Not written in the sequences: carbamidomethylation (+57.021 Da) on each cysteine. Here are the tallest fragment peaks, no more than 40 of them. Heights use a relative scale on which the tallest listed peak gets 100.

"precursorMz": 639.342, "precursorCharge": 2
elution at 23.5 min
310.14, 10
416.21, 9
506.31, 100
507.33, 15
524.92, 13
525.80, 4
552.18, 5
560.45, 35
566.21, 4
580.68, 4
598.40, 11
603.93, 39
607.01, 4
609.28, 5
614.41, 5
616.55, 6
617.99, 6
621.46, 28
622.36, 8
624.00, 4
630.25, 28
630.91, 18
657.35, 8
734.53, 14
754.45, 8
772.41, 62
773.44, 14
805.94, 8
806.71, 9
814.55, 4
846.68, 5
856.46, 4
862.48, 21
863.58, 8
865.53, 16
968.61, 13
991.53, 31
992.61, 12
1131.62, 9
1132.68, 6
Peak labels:
310.14,y2 +YK
506.31,y4 +PV
621.46,y5 +D
734.53,y6 +L
862.48,y7 +Q
991.53,y8 +E
560.45,y9++ +K
603.93,y10++ +S
416.21,b4
657.35,b6 +QL
772.41,b7 +D
968.61,b9 +PV
1131.62,b10 +Y
754.45,b7-H2O
630.25,precursor-H2O++
507.33,y4 isotope
622.36,y5 isotope
773.44,b7 isotope
863.58,y7 isotope
992.61,y8 isotope
1132.68,b10 isotope
Likeliest peptide: ASKEQLDPVYK (confident, 99%)
Elemental formula: C57H92N14O19
Calculated mass: 1276.6663 Da
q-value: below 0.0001
Neutral mass: 1276.669 Da
Stretches of unproven order: P8-V9

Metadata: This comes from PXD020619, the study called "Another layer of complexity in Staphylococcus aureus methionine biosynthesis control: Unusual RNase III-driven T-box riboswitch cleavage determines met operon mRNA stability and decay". The sample was obtained from Staphylococcus aureus subsp. aureus str. Newman. Recorded for this sample: strain: Newman; material: cells; medium: chemically defined medium without methionine; treatment: methionine addition after methionine deprivation; dose: 10 mM methionine; time: 240 min after methionine addition; method: Orbitrap Elite, label-free. The digest was prepared with trypsin. Ion dissociation was performed by CID. The fragment scans are low resolution (about ±0.5 m/z).